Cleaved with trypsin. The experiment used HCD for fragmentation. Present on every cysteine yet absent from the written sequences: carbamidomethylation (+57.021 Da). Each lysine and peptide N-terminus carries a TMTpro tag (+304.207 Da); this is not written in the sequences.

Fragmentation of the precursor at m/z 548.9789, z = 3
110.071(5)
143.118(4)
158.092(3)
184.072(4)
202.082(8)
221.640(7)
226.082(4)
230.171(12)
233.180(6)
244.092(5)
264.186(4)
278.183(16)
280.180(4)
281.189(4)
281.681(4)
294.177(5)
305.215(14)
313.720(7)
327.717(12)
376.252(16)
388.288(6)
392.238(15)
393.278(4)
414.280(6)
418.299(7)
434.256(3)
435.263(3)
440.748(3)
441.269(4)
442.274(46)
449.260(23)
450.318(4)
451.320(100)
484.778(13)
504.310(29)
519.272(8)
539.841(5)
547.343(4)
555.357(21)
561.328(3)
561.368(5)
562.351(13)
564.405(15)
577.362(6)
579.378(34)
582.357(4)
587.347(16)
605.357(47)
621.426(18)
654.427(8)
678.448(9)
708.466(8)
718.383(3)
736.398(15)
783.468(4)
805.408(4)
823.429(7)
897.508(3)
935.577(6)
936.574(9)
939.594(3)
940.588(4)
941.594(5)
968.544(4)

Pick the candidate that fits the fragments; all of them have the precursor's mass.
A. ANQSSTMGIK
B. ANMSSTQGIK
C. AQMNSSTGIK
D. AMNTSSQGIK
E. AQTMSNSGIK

AQTMSNSGIK, listed as E. How many b and y ions does each candidate match? 4 for A, 4 for B, 5 for C, 4 for D and 8 for E.

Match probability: 0.99
Identified fragments:
- y1, 451.320
- y2, 564.405
- y3, 621.426
- b1, 376.252
- b2, 504.310
- b3, 605.357
- b4, 736.398
- b5, 823.429
- b3-H2O, 587.347
- b4-H2O, 718.383
- a3, 577.362
- int(SN-H2O), 184.072
- int(SN), 202.082
- cleaved tag, 305.215